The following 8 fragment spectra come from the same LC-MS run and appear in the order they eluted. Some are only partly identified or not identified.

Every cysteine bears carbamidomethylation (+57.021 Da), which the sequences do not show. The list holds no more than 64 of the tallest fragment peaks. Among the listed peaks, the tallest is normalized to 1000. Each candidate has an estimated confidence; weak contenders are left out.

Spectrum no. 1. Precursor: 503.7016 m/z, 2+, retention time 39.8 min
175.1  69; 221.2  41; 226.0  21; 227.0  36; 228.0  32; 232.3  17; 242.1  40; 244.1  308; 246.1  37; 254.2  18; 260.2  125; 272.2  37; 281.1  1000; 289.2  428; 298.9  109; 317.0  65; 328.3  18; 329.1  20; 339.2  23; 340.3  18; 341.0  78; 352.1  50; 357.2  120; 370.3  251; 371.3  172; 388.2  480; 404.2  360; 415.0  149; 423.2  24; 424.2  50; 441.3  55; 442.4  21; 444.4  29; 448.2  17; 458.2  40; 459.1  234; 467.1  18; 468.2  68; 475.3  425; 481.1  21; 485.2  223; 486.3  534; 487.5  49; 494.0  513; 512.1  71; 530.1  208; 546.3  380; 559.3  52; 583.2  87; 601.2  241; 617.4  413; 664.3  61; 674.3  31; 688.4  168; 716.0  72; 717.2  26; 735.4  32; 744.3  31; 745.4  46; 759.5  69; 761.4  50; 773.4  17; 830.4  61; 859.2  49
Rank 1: SSAPTDDANE [probable, 90%]
Mods: none | Mass error: -0.1 ppm | Cleavages seen: 7 of 9 | Taxon: Trichonephila clavipes | Measured neutral mass: 1005.389 Da
Identified fragments: y4 448.2; y6 664.3; y7 761.4; b2 175.1; b3 246.1; b6 559.3; b7 674.3; b8 745.4; b9 859.2; y7-NH3 744.3

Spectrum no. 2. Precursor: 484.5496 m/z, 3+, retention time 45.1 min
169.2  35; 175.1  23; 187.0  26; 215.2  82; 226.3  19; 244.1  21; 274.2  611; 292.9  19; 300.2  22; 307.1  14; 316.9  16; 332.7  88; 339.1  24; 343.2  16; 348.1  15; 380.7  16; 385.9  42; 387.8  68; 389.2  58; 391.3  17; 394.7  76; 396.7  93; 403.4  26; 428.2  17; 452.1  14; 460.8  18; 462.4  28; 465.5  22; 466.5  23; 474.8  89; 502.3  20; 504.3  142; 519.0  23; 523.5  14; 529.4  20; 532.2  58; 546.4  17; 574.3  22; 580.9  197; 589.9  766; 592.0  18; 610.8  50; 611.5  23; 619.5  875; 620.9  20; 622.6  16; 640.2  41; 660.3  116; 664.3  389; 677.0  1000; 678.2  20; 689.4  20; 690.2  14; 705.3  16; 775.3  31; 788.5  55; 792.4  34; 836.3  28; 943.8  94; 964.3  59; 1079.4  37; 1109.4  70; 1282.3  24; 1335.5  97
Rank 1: VDKEGMQCDDVR [probable, 90%]
Mods: only the fixed ones | Mass error: +6.1 ppm | Cleavages seen: 10 of 11 | Taxon: Trichonephila clavipes | Measured neutral mass: 1450.627 Da
Identified fragments: y1 175.1; y2 274.2; y3 389.2; y4 504.3; y5 664.3; y5 2+ 332.7; y6 792.4; y6 2+ 396.7; y7 2+ 462.4; y9 1109.4; y10 2+ 619.5; y11 2+ 677.0; b2 215.2; b3 343.2; b6 660.3; b7 788.5; b7 2+ 394.7; b8 2+ 474.8; b9 2+ 532.2; b10 2+ 589.9; y6-NH3 775.3; y6-H2O 2+ 387.8; y11-NH3 1335.5; b7-H2O 2+ 385.9; b10-H2O 2+ 580.9

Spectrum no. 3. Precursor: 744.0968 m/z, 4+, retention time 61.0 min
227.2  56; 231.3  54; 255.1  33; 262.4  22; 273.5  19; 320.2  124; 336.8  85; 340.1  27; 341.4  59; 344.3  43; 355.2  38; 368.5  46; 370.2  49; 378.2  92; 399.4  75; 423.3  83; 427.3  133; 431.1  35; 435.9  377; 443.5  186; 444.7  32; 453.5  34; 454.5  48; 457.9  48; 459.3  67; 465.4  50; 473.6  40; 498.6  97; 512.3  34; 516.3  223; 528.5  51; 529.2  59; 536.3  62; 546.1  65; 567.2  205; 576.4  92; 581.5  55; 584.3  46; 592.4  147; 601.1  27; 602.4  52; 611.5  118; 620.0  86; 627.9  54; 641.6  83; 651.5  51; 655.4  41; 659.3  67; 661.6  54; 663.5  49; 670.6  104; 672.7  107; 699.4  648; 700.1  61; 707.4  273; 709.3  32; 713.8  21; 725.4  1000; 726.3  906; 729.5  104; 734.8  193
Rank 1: unidentified
Measured neutral mass: 2972.358 Da

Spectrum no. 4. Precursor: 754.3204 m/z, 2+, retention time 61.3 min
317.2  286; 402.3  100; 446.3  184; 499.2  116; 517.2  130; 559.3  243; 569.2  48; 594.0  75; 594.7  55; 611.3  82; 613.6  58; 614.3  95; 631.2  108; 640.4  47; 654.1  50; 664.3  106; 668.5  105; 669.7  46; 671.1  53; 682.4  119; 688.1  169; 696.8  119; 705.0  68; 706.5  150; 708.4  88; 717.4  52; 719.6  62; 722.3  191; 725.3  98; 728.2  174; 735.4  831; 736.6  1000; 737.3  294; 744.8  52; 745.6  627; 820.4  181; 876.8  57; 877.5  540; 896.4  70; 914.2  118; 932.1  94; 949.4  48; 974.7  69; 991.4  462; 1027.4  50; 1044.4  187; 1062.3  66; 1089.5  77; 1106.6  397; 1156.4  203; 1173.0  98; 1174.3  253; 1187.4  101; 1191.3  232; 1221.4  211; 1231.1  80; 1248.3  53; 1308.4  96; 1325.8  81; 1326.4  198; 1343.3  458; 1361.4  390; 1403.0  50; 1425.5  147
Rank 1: DGNDDNGNM[Oxidation]LEGLK [secure, 99%]
Mods: oxidation on M9 | Mass error: +0.4 ppm | Cleavages seen: 13 of 13 | Taxon: Trichonephila clavipes | Measured neutral mass: 1506.626 Da
Identified fragments: y3 317.2; y4 446.3; y5 559.3; y6 706.5; y7 820.4; y8 877.5; y9 991.4; y10 1106.6; y11 1221.4; y11 2+ 611.3; y12 2+ 668.5; y13 2+ 696.8; b4 402.3; b5 517.2; b6 631.2; b7 688.1; b9 949.4; b10 1062.3; b11 1191.3; b12 1248.3; b13 1361.4; y10-NH3 1089.5; b5-H2O 499.2; b6-NH3 614.3; b7-NH3 671.1; b9-NH3 932.1; b10-H2O 1044.4; b11-NH3 1174.3; p-H2O 2+ 745.6

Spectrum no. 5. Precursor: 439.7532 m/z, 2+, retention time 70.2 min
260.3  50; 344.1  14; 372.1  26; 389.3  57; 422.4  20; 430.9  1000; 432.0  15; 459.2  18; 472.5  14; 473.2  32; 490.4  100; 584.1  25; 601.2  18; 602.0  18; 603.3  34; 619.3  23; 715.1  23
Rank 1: QFITEIK [secure, 99%]
Mods: none | Mass error: +1.1 ppm | Cleavages seen: 3 of 6 | Measured neutral mass: 877.492 Da
Identified fragments: y2 260.3; y4 490.4; y5 603.3; b5 619.3; b3-NH3 372.1; p-H2O 2+ 430.9

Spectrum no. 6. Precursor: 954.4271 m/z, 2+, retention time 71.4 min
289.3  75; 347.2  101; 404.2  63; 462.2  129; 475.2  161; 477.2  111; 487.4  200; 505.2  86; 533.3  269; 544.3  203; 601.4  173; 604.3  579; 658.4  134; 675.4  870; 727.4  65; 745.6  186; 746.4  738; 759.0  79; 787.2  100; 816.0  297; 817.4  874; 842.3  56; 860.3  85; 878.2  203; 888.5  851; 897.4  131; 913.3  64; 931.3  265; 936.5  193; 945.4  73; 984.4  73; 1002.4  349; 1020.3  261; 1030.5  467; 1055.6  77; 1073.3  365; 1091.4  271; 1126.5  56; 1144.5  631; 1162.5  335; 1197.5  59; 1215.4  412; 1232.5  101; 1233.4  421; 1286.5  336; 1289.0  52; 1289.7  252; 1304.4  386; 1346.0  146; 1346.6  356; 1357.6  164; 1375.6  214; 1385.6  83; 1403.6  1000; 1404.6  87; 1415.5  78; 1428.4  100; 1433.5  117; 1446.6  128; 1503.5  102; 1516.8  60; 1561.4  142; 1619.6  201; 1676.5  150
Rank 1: unidentified
Measured neutral mass: 1906.840 Da

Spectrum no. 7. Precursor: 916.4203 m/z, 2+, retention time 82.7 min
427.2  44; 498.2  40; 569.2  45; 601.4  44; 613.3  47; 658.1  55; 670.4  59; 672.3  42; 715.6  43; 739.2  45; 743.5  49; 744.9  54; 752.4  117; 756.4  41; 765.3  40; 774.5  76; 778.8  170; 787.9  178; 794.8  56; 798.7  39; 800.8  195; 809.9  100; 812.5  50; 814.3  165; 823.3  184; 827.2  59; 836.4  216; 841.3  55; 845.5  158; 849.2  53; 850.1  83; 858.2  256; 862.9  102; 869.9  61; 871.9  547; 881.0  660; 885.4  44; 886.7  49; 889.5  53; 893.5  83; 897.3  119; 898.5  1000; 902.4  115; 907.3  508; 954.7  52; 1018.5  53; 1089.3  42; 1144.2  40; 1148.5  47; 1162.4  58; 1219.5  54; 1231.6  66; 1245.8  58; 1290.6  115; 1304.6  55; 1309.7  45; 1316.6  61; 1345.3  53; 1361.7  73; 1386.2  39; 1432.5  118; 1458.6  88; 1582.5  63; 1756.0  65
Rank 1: no peptide assigned
Measured neutral mass: 1830.826 Da

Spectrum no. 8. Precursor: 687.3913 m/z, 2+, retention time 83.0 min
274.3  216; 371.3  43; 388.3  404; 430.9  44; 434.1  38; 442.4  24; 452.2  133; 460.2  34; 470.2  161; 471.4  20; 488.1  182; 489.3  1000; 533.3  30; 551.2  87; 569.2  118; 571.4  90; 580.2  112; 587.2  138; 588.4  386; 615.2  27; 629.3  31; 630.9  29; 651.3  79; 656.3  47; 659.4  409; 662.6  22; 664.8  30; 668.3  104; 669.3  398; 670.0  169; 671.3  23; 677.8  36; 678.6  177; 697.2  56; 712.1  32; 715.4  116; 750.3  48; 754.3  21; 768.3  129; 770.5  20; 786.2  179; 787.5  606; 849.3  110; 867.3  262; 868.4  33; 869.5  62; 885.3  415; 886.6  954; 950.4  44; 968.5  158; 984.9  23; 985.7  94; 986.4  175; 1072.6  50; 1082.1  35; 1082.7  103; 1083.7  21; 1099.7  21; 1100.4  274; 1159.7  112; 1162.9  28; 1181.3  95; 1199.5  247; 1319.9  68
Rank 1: LTSSVVQAVTNVR [secure, 99%]
Mods: none | Mass error: +0.5 ppm | Cleavages seen: 11 of 12 | Taxon: Trichonephila clavipes | Measured neutral mass: 1372.768 Da
Identified fragments: y3 388.3; y4 489.3; y5 588.4; y6 659.4; y7 787.5; y8 886.6; y9 985.7; y11 1159.7; y11 2+ 580.2; y12 2+ 630.9; b5 488.1; b6 587.2; b7 715.4; b8 786.2; b9 885.3; b10 986.4; b11 1100.4; b12 1199.5; y7-NH3 770.5; y8-NH3 869.5; b5-H2O 470.2; b6-H2O 569.2; b11-H2O 1082.7; a5 460.2; y2 or a3 274.3; y11-H2O 2+ or y5-NH3 571.4; b10-H2O or y9-NH3 968.5; p-H2O 2+ 678.6

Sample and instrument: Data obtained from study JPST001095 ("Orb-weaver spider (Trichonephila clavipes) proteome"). Organism of origin: Trichonephila clavipes. Sample details: material: dragline silk. Cleavage enzyme: trypsin. Acquisition was done on LTQ Orbitrap. Fragment masses are of low resolution, good to about 0.5 m/z.